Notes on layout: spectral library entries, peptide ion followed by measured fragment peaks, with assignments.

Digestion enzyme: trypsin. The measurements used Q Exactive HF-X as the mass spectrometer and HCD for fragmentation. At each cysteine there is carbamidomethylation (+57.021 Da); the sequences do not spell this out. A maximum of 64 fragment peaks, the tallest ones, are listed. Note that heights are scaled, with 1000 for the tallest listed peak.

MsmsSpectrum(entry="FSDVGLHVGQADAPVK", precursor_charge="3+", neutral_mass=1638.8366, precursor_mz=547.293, moz=np.array([185.1676, 882.4689, 120.0827, 213.1629, 811.4306, 710.3828, 129.1042, 524.3154, 864.4594, 207.1156, 147.1149, 248.1640, 785.4262, 746.9010, 414.2778, 995.5582, 361.2495, 343.2400, 284.2002, 511.2807, 770.4533, 639.3448, 110.0732, 350.1394, 635.3129, 884.4902, 173.0952, 359.1610, 235.1112, 489.2755, 130.0884, 522.2155, 703.3879, 432.7315, 162.0937, 617.2974, 159.0788, 294.1854, 145.0992, 101.0728, 249.1268, 645.8748, 718.3505, 157.1357, 1021.5599, 185.1306, 564.2719, 646.3679, 596.3408, 504.2148, 736.3474, 240.1007, 300.9344, 629.3126, 731.4096, 311.1382, 103.0558, 308.1765, 757.3687, 607.3169, 494.2338, 609.3062, 187.1466, 600.3407]), abundance=np.array([1000, 928, 528, 376, 209, 104, 101, 92, 91, 89, 83, 75, 69, 68, 62, 59, 59, 53, 49, 48, 47, 47, 44, 40, 40, 39, 37, 37, 37, 36, 35, 34, 34, 34, 34, 33, 31, 31, 30, 30, 30, 29, 28, 28, 27, 27, 26, 24, 23, 23, 22, 22, 22, 20, 20, 20, 19, 19, 18, 18, 17, 17, 17, 17]), label=["", "", "Imm-F", "", "", "y7-H2O", "y1-H2O", "", "", "a2", "y1", "", "y8", "y15(2+)", "y4", "", "", "y3", "", "y10(2+)", "", "", "Imm-H", "b3", "", "y9", "", "int(SDVG)", "b2", "", "y1-NH3", "", "y14(2+)", "", "", "", "", "", "", "Imm-Q", "", "y13(2+)", "", "", "y10", "", "", "", "y12(2+)", "", "", "", "", "", "", "", "", "int(GLH)", "", "", "", "", "", "y6"])
Match probability: 99%

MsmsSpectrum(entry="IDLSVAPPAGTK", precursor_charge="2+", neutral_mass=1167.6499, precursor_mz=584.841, moz=np.array([570.3326, 641.3707, 229.1216, 201.1263, 827.4719, 740.4408, 397.2137, 173.1310, 411.2299, 136.0776, 473.2788, 940.5584, 282.1854, 552.3216, 183.1155, 298.1440, 342.2076, 482.2785, 110.0732, 479.2609, 129.1042, 1055.5873, 442.2360, 316.1543, 250.1223, 288.2070, 890.5213, 185.1677, 402.2503, 175.1218, 676.3896, 677.3790, 429.2408, 486.2643, 147.1148, 120.0826, 415.2244, 575.3278, 623.3617, 169.0999, 468.2509, 187.1104, 675.3886, 278.1176, 393.2195, 461.2545, 789.4781, 957.5111, 531.8146, 141.1044, 102.0569, 101.0728, 159.1153, 305.1865, 595.8442, 258.1481, 300.1583, 361.1534, 266.1533, 510.2998, 367.0825, 213.1627, 300.1963, 495.2657]), abundance=np.array([1000, 658, 494, 403, 358, 229, 162, 137, 129, 121, 117, 109, 101, 99, 98, 94, 91, 89, 86, 86, 83, 82, 75, 68, 66, 62, 62, 61, 60, 58, 55, 53, 52, 52, 51, 51, 50, 48, 45, 45, 44, 44, 42, 41, 39, 39, 38, 38, 37, 36, 35, 34, 34, 33, 33, 33, 33, 32, 32, 31, 31, 31, 30, 30]), label=["y6", "y7", "b2", "a2", "y9", "y8", "", "", "b4-H2O", "", "y5", "y10", "int(LSV-H2O)", "y6-H2O", "", "int(DLS-H2O)", "b3", "", "", "", "y1-H2O", "y11", "", "int(DLS)", "", "", "", "", "", "", "", "", "b4", "", "y1", "", "int(DLSV)", "", "y7-H2O", "int(AP)", "", "int(SV)", "", "", "", "", "", "", "", "int(AP-CO)", "", "", "int(SV-CO)", "y3", "", "int(SVA)", "", "", "int(APP)", "b5-H2O", "", "", "int(LSV)", ""])
Match probability: 99%

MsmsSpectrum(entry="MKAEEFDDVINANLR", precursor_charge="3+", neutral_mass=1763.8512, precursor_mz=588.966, moz=np.array([571.3537, 587.3344, 347.2336, 700.4194, 312.1597, 330.1705, 425.2452, 966.3986, 260.2004, 147.1149, 129.1042, 473.2904, 216.1009, 120.0827, 1065.4724, 460.3197, 753.5084, 397.2485, 243.1373, 175.1213, 415.2646, 570.3074, 402.2509, 136.0775, 598.3038, 379.2386, 407.2378, 130.0882, 201.1261, 228.1377, 683.3909, 443.2654, 173.1308, 315.1703, 169.0997, 215.1428, 249.1633, 294.1458, 344.1470, 483.7029, 105.0677, 284.1448, 110.0730, 553.3526, 841.5048, 498.3468, 288.2073, 104.0548, 185.1669, 597.4205, 900.4587, 519.2395, 851.3837, 267.1193, 141.1041, 329.2230, 181.0635, 736.3398, 187.1103, 102.0566, 799.4941, 242.1902, 833.4716, 554.3276]), abundance=np.array([1000, 810, 477, 394, 378, 369, 267, 267, 249, 237, 229, 208, 177, 161, 160, 158, 122, 116, 101, 92, 88, 87, 86, 82, 78, 68, 63, 61, 58, 57, 56, 56, 55, 53, 53, 52, 51, 49, 47, 46, 44, 43, 41, 40, 40, 40, 38, 38, 37, 36, 36, 35, 35, 35, 34, 34, 34, 34, 33, 33, 32, 32, 32, 31]), label=["", "y5", "", "y6", "", "", "", "b8", "", "", "", "y4", "", "Imm-F", "b9", "", "", "", "", "y1", "", "y5-NH3", "y3", "", "", "", "", "", "", "", "y6-NH3", "", "", "", "", "", "", "", "", "b8(2+)", "", "", "", "", "", "", "y2", "Imm-M", "", "", "", "", "", "", "", "", "", "b6", "", "Imm-E", "y7", "", "", ""])
Match probability: 99%

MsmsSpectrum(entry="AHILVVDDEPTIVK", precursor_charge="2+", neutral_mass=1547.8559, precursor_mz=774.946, moz=np.array([374.1246, 209.1063, 932.4598, 704.3458, 1061.5043, 341.1978, 245.0802, 356.1136, 322.1917, 227.0694, 373.2136, 256.1328, 204.1373, 274.1436, 977.4449, 504.2634, 1175.5891, 1076.5144, 817.4319, 243.1374, 469.1987, 633.3089, 102.0568, 358.1653, 472.2836, 1227.6976, 1174.5896, 487.2060, 435.2772, 423.1922, 441.2035, 1015.5425, 215.1422, 691.3144, 199.1471, 1114.6127, 328.1184, 1043.4923, 765.8528, 199.0742, 454.2728, 217.0849, 557.3735, 110.0732, 355.2025, 143.1199, 129.1043, 242.1896, 534.3472, 323.1906, 1340.7876, 505.2467, 147.1149, 338.1026, 187.0741, 345.2185, 192.0795, 920.4296, 171.1516, 765.3525, 374.2061, 916.4700, 713.2715, 693.4108]), abundance=np.array([1000, 870, 726, 702, 694, 648, 639, 634, 610, 576, 569, 556, 505, 495, 491, 445, 430, 382, 372, 368, 341, 334, 331, 253, 253, 226, 217, 215, 213, 198, 191, 189, 186, 181, 180, 176, 172, 165, 158, 155, 154, 151, 147, 146, 142, 140, 138, 138, 136, 134, 134, 133, 129, 122, 122, 120, 117, 114, 114, 110, 108, 107, 107, 98]), label=["", "b2", "", "", "", "", "", "", "b3", "", "", "", "", "", "", "", "", "", "", "", "", "", "Imm-E", "", "", "y11", "", "", "b4", "", "", "y9", "", "", "", "y10", "", "", "", "", "", "", "y5", "Imm-H", "", "", "y1-H2O", "", "b5", "", "y12", "", "y1", "", "", "", "", "", "", "", "", "y8", "", ""])
Match probability: 99%